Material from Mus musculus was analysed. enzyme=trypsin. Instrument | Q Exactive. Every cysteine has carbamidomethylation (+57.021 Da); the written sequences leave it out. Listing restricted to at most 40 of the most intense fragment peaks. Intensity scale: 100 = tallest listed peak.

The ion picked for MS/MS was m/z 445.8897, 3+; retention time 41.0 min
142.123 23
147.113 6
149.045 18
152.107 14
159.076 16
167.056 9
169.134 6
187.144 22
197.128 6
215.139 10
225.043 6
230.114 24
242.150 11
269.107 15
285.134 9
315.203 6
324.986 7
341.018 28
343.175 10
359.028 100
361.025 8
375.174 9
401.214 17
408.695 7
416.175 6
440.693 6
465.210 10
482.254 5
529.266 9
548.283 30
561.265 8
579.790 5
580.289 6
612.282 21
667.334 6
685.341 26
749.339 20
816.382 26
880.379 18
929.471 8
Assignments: y1 147.113, y4 465.210, y5 612.282, y6 749.339, y6^2+ 375.174, y7 880.379, y7^2+ 440.693, y10^2+ 561.265, b2 215.139, y4-64 401.214, y5-64 548.283, y6-64 685.341, y6-64^2+ 343.175, y7-64 816.382, y7-64^2+ 408.695, y8-64 929.471, y10-64^2+ 529.266, b2-18 197.128, a2 187.144, int. TGA 230.114, int. GAI 242.150, int. MHF 416.175
Sequence: LTGAIMHFGNM(+15.99)K
Certainty: high
Lower-ranked matches: LTGAIMHYGNMK - very low
Different peptides fit this precursor.
Modified residues: oxidation on M11; Elemental formula: C58H94N16O16S2; Calculated mass: 1334.6475 Da; Error: -0.2 ppm; Species: Mus musculus; Precursor neutral mass: 1334.647 Da